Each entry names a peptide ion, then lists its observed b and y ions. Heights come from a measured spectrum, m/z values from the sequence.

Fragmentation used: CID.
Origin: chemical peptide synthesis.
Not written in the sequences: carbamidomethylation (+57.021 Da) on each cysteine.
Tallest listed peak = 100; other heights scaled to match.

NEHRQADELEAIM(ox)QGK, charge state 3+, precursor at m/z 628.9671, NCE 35
191.079, 1% b3++
204.134, 2% y2
240.118, 6% y4++
244.093, 14% b2
269.130, 5% b4++
332.178, 10% y6++
332.193, 10% y3
333.159, 16% b5++
368.678, 17% b6++
381.152, 4% b3
396.700, 6% y7++
426.191, 62% b7++
453.242, 11% y8++
479.228, 33% y4
490.713, 96% b8++
517.763, 11% y9++
537.253, 31% b4
575.276, 36% y10++
592.312, 63% y5
647.295, 100% b11++
663.349, 74% y6
665.311, 15% b5
674.824, 7% y12++
703.837, 26% b12++
736.349, 13% b6
752.875, 15% y13++
792.392, 74% y7
821.404, 32% y14++
841.384, 38% b14++
851.375, 37% b7
869.894, 24% b15++
905.476, 17% y8
980.418, 15% b8
1034.519, 14% y9
1093.502, 11% b9
1149.546, 3% y10
1220.583, 1% y11
1222.545, 1% b10
1293.582, 1% b11
1348.641, 1% y12
1406.666, 1% b12

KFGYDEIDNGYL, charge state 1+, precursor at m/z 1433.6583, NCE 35
466.230, 1% y4
496.255, 3% b4
581.257, 1% y5
611.282, 28% b5
694.341, 3% y6
740.325, 11% b6
823.383, 2% y7
853.409, 30% b7
938.410, 3% y8
968.436, 100% b8
1082.479, 8% b9
1101.474, 1% y9
1139.500, 7% b10
1158.495, 5% y10
1302.564, 13% b11
1305.563, 5% y11

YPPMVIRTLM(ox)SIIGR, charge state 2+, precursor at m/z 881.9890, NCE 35
261.123, 5% b2
345.224, 22% y3
358.176, 9% b3
403.234, 3% y7++
429.239, 3% b7++
458.309, 27% y4
479.763, 11% b8++
489.217, 22% b4
536.305, 3% b9++
545.341, 50% y5
588.285, 33% b5
588.350, 33% y10++
653.338, 58% b11++
692.376, 37% y6
701.369, 78% b6
703.405, 24% y12++
709.880, 28% b12++
751.931, 100% y13++
794.933, 26% b14++
800.457, 73% y14++
805.460, 32% y7
857.470, 69% b7
906.508, 40% y8
958.518, 34% b8
1062.609, 20% y9
1071.602, 35% b9
1175.693, 19% y10
1218.637, 26% b10
1274.761, 5% y11
1305.669, 17% b11
1405.802, 4% y12
1418.753, 27% b12
1502.854, 3% y13
1531.838, 15% b13
1588.859, 59% b14

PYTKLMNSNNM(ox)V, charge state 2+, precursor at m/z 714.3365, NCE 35
261.123, 16% b2
265.122, 15% y2
362.171, 19% b3
379.165, 23% y3
468.236, 4% b8++
490.266, 33% b4
493.208, 16% y4
525.258, 7% b9++
580.240, 41% y5
582.279, 18% b10++
584.278, 5% y10++
603.350, 35% b5
655.797, 90% b11++
665.810, 26% y11++
694.282, 92% y6
734.391, 100% b6
825.323, 38% y7
848.433, 90% b7
935.466, 25% b8
938.407, 28% y8
1049.508, 36% b9
1066.502, 18% y9
1163.551, 28% b10
1167.550, 51% y10
1310.587, 1% b11
1330.613, 5% y11

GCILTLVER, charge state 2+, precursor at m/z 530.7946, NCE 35
175.119, 3% y1
218.059, 27% b2
304.162, 19% y2
309.184, 1% y5++
331.143, 35% b3
365.727, 1% y6++
403.230, 32% y3
422.269, 2% y7++
444.228, 34% b4
502.284, 3% y8++
516.314, 27% y4
545.275, 11% b5
617.362, 71% y5
658.359, 20% b6
730.446, 100% y6
757.428, 16% b7
843.530, 51% y7
886.470, 9% b8

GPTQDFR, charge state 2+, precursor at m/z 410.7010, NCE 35
155.081, 11% b2
175.119, 6% y1
256.129, 11% b3
283.140, 8% y4++
322.187, 100% y2
333.664, 21% y5++
382.190, 45% y6++
384.188, 10% b4
437.214, 36% y3
499.215, 51% b5
565.273, 37% y4
646.283, 3% b6
666.321, 37% y5
763.373, 1% y6

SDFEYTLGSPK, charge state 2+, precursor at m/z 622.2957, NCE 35
203.066, 6% b2
244.166, 18% y2
251.155, 1% y5++
331.198, 100% y3
350.135, 12% b3
383.211, 1% y7++
388.219, 30% y4
447.732, 1% y8++
479.177, 31% b4
501.303, 18% y5
521.266, 76% y9++
578.780, 2% y10++
602.351, 46% y6
642.241, 17% b5
743.288, 10% b6
765.414, 96% y7
856.372, 19% b7
894.457, 43% y8
913.394, 93% b8
1000.426, 26% b9
1041.525, 36% y9
1097.479, 1% b10
1156.552, 1% y10